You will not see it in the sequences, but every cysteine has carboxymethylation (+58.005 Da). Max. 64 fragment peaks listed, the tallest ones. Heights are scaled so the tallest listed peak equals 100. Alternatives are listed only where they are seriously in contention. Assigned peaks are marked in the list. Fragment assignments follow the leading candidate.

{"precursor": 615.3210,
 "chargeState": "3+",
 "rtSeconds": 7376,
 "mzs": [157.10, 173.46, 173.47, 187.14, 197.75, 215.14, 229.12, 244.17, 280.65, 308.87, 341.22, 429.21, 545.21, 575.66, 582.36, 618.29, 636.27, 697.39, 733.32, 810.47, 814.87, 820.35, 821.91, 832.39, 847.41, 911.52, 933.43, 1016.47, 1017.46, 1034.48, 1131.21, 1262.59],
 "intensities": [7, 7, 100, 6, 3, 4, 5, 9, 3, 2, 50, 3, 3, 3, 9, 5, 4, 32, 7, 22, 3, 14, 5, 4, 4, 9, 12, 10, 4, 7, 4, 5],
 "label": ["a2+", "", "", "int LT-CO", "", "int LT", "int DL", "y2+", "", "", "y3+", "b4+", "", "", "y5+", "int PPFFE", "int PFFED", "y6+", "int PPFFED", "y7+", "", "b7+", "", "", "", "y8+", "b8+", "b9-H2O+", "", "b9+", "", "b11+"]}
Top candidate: SPPFFEDLTLDLQPPK [confident]
Formula: C87H130N18O26 | Matched intensity: 61% | Backbone bonds with an ion: 8 of 15

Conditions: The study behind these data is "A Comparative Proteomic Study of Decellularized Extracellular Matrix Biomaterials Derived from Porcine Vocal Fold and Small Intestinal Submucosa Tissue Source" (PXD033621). Sample origin: Sus scrofa. Sample details: material: vocal fold; treatment: native (not decellularized). Peptides were produced with trypsin as the protease. Acquisition instrument: Orbitrap Fusion.